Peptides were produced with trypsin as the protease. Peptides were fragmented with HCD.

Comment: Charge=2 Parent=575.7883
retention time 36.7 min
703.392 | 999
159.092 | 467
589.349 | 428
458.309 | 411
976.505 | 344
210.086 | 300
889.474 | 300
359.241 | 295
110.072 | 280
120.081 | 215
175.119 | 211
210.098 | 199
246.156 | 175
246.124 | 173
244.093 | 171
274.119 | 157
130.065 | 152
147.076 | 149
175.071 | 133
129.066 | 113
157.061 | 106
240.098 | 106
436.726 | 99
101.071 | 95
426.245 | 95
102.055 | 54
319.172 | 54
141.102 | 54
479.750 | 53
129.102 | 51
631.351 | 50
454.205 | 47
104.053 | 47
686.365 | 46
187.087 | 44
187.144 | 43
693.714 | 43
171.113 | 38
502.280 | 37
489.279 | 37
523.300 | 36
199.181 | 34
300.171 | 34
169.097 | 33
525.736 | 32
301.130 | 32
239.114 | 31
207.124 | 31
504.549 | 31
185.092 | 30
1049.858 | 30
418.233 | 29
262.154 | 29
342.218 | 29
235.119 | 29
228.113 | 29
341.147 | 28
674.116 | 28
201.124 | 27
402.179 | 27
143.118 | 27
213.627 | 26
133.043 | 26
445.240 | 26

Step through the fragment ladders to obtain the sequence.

The precursor ion (m/z 575.7883, charge 2+) has a neutral mass of 1149.562 Da.

y ladder as read from the C-terminus, with water plus a proton (19.018) as the base:
y1 175.119: +156.101 = R
y2 246.156: +71.037 = A
y3 359.241: +113.085 = L/I
y4 458.309: +99.068 = V
y5 589.349: +131.040 = M
y6 703.392: +114.043 = N
y7 889.474: +186.082 = W
y8 976.505: +87.031 = S
From the last y ion to the intact peptide (MH+): 174.06 = a mass that would fit S + S

Partial sequence: <gap 174.06>SWNMVLAR. I and L are not distinguished.

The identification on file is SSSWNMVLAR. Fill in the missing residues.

174.06 = SS (calculated 174.064)
Whole peptide: calculated 1149.560 Da, measured 1149.562.

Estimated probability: 99%
Assigned peaks: 104.053 = immonium M, 147.076 = a2, 157.061 = b2-H2O, 159.092 = immonium W, 175.071 = b2, 175.119 = y1, 244.093 = b3-H2O, 246.124 = internal SW-CO, 246.156 = y2, 274.119 = internal SW, 301.130 = internal WN, 342.218 = y3-NH3, 359.241 = y3, 436.726 = y7-NH3²⁺, 445.240 = y7²⁺, 458.309 = y4, 479.750 = y8-H2O²⁺, 589.349 = y5, 686.365 = y6-NH3, 703.392 = y6, 889.474 = y7, 976.505 = y8